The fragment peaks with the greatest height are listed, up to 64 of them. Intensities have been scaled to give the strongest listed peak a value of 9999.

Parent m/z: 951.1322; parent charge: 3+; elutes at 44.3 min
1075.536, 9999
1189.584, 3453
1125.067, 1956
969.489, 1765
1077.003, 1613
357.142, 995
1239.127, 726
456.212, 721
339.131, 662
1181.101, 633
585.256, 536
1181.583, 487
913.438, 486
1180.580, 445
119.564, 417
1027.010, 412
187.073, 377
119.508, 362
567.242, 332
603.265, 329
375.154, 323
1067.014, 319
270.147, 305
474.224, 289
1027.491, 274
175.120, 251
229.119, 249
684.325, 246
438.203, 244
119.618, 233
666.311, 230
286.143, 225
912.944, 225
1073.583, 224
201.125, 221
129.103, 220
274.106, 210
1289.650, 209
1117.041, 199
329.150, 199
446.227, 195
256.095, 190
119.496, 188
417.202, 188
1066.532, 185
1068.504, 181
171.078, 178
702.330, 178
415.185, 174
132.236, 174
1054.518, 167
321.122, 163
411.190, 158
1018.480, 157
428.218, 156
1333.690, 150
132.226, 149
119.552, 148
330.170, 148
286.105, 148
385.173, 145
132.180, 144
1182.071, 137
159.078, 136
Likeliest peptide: ADSTVEVPDLFNMTEEQMLALGRER - 90%
Chemical formula: C120H195N33O43S2; Calculated mass: 2850.3528 Da; From protein: Phosphoribosylformylglycinamidine synthase subunit PurL (purL, A0A4P6HMW7); Location: 178-202; Stretches of unproven order: A1-D2, F11-E16, Q17-E24
Annotation: 159.078: a2+ | 175.120: y1+ | 187.073: b2+ | 201.125: int. TV | 229.119: int. VE | 256.095: b3-H2O+ | 274.106: b3+ | 330.170: int. TVE | 357.142: b4-H2O+ | 375.154: b4+ | 417.202: int. STVE | 446.227: a5+ | 456.212: b5-H2O+ | 474.224: b5+ | 585.256: b6-H2O+ | 603.265: b6+ | 684.325: b7-H2O+ | 702.330: b7+ | 912.944: y15++ | 913.438: y15++ iso1 | 969.489: y16++ | 1018.480: y17-NH3++ | 1027.010: y17++ | 1027.491: b10+ | 1066.532: y18-H2O++ | 1067.014: y18-NH3++ | 1073.583: y9+ | 1075.536: y18++ | 1125.067: y19++ | 1180.580: y20-H2O++ | 1189.584: y20++ | 1239.127: y21++ | 1289.650: y22++

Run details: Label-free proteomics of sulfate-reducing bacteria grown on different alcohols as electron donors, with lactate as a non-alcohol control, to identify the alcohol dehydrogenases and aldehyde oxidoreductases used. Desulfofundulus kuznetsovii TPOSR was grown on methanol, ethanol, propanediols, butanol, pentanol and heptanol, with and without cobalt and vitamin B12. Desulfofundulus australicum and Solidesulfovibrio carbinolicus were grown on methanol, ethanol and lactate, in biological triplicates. Digestion was done with trypsin. Data were collected with HCD fragmentation on Orbitrap Exploris 480.